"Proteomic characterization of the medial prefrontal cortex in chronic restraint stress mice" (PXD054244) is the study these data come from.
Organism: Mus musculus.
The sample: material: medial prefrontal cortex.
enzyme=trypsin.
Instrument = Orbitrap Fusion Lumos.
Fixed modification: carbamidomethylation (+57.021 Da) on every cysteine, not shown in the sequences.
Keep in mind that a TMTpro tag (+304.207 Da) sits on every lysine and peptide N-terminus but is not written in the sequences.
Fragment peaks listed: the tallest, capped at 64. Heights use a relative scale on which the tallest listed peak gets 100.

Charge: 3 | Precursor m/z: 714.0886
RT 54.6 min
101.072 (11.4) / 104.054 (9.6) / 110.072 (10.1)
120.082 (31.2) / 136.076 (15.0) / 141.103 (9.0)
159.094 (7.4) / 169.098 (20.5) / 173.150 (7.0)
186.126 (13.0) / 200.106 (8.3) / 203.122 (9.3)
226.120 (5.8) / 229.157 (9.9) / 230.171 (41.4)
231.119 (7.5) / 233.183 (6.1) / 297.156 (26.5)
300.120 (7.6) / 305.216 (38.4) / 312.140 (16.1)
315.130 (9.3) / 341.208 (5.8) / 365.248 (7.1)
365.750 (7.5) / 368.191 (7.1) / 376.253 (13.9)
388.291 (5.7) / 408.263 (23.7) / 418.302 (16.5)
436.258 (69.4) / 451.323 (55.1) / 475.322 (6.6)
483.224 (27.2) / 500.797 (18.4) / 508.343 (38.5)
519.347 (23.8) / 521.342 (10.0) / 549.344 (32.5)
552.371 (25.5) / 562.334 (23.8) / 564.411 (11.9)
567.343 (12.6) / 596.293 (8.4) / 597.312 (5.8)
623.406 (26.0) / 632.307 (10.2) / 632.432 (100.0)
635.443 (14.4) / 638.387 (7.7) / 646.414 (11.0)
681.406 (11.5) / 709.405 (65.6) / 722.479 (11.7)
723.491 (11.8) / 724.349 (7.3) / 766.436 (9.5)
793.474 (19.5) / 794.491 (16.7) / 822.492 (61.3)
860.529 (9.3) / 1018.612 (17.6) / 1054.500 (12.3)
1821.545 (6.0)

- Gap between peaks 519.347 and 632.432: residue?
  The gap equals 113.085 and corresponds to leucine or isoleucine (L/I), which has a residue mass of 113.084.

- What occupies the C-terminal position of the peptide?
  Lysine, written K.

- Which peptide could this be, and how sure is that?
  TLLPMTGVMVGDIGK
Conf.: high
Alternative assignments: none in contention

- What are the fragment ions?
  451.32,y1
508.34,y2
793.47,y5
519.35,b2
632.43,b3
860.53,b5
1018.61,b7
104.05,Imm-M
305.22,whole tag

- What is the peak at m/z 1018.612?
  That's b7 at m/z 1018.612, in other words the first 7 residues (TLLPMTG), charge 1+.

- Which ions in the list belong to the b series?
  b2, b3, b5 and b7.

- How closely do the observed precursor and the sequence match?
  The deviation from the calculated m/z of 714.0837 is +6.9 ppm.

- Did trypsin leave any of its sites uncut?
  No missed cleavages.